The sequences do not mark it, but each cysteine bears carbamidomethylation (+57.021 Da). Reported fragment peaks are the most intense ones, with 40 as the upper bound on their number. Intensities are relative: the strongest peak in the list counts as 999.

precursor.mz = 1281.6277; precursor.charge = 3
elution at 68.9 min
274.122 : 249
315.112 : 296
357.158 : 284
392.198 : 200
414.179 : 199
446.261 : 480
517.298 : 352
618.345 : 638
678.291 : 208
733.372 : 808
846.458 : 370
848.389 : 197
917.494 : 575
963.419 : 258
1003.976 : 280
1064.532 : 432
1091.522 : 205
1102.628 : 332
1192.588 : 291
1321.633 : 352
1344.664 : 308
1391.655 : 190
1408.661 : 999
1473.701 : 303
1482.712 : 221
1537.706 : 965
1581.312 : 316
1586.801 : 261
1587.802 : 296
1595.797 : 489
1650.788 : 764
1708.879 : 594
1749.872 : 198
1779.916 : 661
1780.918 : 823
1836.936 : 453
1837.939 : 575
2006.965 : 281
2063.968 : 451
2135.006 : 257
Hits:
* LCGFEAGLDKPFFLIAGPCVIESEQM(ox)ALDTAGELK: confident
Molecular formula: C171H268N40O54S3 | Calculated mass: 3841.8617 Da | Precursor error: -0.1 ppm | Share of listed intensity explained: 92% | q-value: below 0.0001 | Protein match: 2-dehydro-3-deoxyphosphooctonate aldolase (kdsA, Q0KCE4) | Taxon: Cupriavidus necator | Precursor neutral mass: 3841.861 Da | Residues whose order the peaks leave open: L1-C2, G3-A6, G7-D9, P11-F13, P18-C19, G32-K35
Annotation:
1408.661: y_13
1537.706: y_14
1780.918: b_16 isotope
733.372: y_7
1650.788: y_15
1779.916: b_16
618.345: y_6
1708.879: b_15
1837.939: b_17 isotope
917.494: y_9
1595.797: b_14
446.261: y_4
1836.936: b_17
2063.968: y_19
1064.532: y_10
846.458: y_8
1321.633: y_12
517.298: y_5
1344.664: y_13-CH4SO
1473.701: y_14-CH4SO
315.112: int. GPC
1587.802: y_15-CH4SO isotope
1192.588: y_11
357.158: int. PCV
1003.976: y_18++
1586.801: y_15-CH4SO
963.419: b_9
2135.006: y_20
274.122: b_2
1482.712: b_13
678.291: b_6
1091.522: b_10
392.198: int. PFF
414.179: int. GPCV
1749.872: y_16

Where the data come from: The sample under study is from Cupriavidus necator H16. Recorded for this sample: strain: H16 (DSM 428); genome: GCA_000009285.2; material: whole cells; setting: chemostat steady state; medium: minimal medium, ammonium limitation (fructose carbon source); dilution rate: 0.20 per hour. The proteins had been digested by trypsin. Acquired on Q Exactive HF with HCD.